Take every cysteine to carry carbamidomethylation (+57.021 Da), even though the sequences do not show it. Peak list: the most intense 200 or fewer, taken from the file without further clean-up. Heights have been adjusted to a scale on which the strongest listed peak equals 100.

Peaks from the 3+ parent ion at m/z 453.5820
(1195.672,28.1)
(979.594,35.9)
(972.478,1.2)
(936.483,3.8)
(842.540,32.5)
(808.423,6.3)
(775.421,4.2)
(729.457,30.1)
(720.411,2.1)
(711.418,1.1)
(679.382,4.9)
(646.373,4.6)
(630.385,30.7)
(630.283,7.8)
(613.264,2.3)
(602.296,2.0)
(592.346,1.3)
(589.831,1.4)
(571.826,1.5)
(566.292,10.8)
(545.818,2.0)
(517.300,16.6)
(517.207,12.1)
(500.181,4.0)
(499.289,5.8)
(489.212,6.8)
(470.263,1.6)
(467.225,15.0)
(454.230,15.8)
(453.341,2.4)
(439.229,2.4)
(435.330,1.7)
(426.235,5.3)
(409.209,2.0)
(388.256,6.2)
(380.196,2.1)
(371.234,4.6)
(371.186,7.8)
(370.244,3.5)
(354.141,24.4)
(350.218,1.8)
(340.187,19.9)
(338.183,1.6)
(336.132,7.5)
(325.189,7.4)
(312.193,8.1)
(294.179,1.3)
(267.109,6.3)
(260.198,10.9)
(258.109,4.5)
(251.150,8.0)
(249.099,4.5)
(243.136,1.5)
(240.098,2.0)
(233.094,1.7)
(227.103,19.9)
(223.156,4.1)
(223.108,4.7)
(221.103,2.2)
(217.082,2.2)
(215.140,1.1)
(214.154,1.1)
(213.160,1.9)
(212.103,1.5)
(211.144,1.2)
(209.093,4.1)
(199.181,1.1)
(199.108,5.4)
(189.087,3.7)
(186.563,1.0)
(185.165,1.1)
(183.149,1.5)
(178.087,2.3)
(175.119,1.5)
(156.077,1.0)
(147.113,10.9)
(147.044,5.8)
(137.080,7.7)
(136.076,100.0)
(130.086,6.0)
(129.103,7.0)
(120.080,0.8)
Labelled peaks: Y immonium 136.076 | y8 979.594 | y7 842.540 | y5 630.385 | y6 729.457 | y10 1195.672 | int SEH 354.141 | y4 517.300 | int SEHL 467.225 | b4 517.207 | y1 147.113 | y2 260.198 | int HL 251.150 | Y immonium M+1 137.080 | int SEH-18 336.132 | y1-18 129.103 | a4 489.212 | int EH 267.109 | y3 388.256 | y1-17 130.086 | y4-18 499.289 | a2 223.108 | y3-17 371.234 | int EH-18 249.099 | int EQ 258.109 | int HL-28 223.156 | int SE-28 189.087 | y3-18 370.244 | int SE 217.082 | int EHL 380.196 | int EQ-18 240.098 | y9-18(2+) 545.818 | int LV 213.160 | int HLV 350.218 | b2-18 233.094 | int VLEQ 470.263 | int LE 243.136 | y10-17(2+) 589.831 | int LE-28 215.140 | int LV-28 185.165
Putative peptide: YSEHLVLEQLK
Posterior probability: 99%
Mods: none; Theoretical neutral mass: 1357.7242 Da; Mass error: +0.0 ppm; Share of listed intensity explained: 71%; Bonds covered: 9 of 10; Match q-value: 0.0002; From protein: LOW QUALITY PROTEIN: myosin-I heavy chain-like (LOC113506694, A0A7E5WYR6); Position in protein: 607-617; Taxon: Trichoplusia ni; Order taken from the database: S2-E3

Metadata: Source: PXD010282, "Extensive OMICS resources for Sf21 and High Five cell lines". Organisms in this study: Spodoptera frugiperda and Trichoplusia ni. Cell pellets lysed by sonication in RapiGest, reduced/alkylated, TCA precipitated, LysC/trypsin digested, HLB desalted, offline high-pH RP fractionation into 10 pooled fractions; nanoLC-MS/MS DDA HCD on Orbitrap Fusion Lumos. Experimental condition: strain: High Five; material: cells; extract: tryptic peptides, high pH reversed-phase prefractionated; method: MaxQuant Andromeda peak list, HCD FTMS. Digestion of the proteins employed trypsin. Where isotope peaks gave a fragment's charge, it was converted to its singly charged m/z.